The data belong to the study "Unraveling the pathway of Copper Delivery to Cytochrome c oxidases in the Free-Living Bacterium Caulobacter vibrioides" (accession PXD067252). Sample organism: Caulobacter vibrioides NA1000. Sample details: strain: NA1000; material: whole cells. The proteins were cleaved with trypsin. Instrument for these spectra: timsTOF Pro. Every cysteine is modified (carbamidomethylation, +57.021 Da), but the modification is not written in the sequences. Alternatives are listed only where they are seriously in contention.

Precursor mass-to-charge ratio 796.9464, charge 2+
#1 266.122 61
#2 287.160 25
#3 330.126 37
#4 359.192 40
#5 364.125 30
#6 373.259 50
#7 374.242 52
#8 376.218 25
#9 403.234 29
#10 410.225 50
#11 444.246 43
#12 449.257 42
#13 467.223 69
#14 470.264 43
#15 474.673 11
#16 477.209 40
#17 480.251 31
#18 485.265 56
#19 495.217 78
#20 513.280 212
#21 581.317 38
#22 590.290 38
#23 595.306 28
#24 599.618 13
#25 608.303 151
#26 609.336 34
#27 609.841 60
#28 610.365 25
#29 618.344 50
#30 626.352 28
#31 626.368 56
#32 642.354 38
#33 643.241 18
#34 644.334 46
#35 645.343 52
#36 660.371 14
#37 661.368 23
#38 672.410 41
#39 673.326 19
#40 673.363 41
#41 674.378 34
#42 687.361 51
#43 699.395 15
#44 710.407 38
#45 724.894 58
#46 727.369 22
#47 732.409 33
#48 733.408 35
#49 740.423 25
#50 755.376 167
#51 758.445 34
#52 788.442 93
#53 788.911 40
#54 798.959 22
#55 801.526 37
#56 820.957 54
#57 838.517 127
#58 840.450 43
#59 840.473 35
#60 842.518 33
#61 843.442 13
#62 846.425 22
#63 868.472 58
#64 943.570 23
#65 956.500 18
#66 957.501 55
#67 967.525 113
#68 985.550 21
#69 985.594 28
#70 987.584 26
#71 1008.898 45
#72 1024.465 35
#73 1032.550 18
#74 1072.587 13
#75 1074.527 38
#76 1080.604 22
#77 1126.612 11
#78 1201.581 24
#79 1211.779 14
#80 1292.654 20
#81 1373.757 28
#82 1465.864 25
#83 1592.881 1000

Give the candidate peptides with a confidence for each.
HDELLFIVIHQTK, very strong, 99%

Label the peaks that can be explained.
precursor (1592.881); y4 (513.280); b6 (755.376); b5 (608.303); y7 (838.517); b8 (967.525); precursor-NH3 2+ (788.442); b4 (495.217); a4 (467.223); b7 (868.472); y5 (626.368); internal LLF (374.242); b11 2+ (673.363); b4-H2O (477.209); y3-NH3 (359.192); b5-H2O (590.290); b10 2+ (609.336); b3-H2O (364.125); y8 (985.594); y3 (376.218); b9 (1080.604)

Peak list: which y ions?
y3, y4, y5, y7 and y8.

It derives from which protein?
Tryptophan 2,3-dioxygenase (kynA, Q9A4E8), residues 27 to 39.